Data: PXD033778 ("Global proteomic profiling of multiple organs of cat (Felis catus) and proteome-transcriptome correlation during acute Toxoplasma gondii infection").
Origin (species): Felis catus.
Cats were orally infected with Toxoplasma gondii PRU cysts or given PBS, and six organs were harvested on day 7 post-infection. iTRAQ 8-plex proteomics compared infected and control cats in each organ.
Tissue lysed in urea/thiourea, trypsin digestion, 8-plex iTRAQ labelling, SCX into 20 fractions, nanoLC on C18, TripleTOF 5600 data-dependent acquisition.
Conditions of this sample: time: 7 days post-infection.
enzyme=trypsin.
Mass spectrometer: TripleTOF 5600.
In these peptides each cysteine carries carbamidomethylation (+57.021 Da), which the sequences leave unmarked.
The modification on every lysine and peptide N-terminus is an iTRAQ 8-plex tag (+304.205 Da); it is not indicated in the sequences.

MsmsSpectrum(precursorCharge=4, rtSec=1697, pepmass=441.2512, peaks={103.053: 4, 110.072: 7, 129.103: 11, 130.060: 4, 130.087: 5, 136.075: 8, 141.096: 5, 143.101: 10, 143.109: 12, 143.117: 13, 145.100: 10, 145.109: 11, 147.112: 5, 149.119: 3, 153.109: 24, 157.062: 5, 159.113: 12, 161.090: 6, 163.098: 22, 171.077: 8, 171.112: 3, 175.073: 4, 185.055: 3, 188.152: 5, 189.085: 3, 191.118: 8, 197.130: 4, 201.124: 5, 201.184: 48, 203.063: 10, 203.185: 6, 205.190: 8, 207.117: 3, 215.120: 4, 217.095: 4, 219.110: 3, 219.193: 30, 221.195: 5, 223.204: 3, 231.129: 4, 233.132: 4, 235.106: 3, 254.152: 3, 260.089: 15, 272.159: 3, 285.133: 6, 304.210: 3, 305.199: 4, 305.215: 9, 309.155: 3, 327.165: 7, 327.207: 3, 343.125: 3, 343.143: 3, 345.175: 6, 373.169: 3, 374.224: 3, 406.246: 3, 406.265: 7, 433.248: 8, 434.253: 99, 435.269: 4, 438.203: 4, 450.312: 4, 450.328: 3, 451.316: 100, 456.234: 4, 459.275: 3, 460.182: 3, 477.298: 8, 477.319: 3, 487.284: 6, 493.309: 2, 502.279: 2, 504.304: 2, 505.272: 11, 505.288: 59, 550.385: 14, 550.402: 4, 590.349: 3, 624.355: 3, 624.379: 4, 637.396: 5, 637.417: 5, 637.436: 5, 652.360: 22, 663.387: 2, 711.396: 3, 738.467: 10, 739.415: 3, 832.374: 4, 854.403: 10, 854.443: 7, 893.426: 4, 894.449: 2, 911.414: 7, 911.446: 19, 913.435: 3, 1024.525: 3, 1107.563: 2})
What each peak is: y1 +K at 451.316, y2 +V at 550.385, y3 +S at 637.417, y4 +T at 738.467, b1 +E at 434.253, b2 +A at 505.288, b3 +F at 652.360, b6 +SDG at 911.446, b7 +I at 1024.525, b2-H2O at 487.284, b6-H2O at 893.426, b8-H2O at 1107.563, a1 at 406.265, a2 at 477.298, a3 at 624.355, internal-GI-CO at 143.117, internal-TS-CO at 161.090, internal-TS-H2O at 171.077, internal-GI at 171.112, internal-TS at 189.085, internal-FS-H2O at 217.095, internal-FS at 235.106, internal-SDG at 260.089, internal-GIT at 272.159, internal-SDGI at 373.169
Candidate: EAFSDGITSVK (prob. 99%)
Precursor mass error: -0.7 ppm; Matched intensity: 47%; Bonds covered: 8 of 10; Protein: Asparagine synthetase [glutamine-hydrolyzing] (ASNS, A0ABI7WFS0); Species: Felis catus; Order not fixed by the main ion series: S4-G6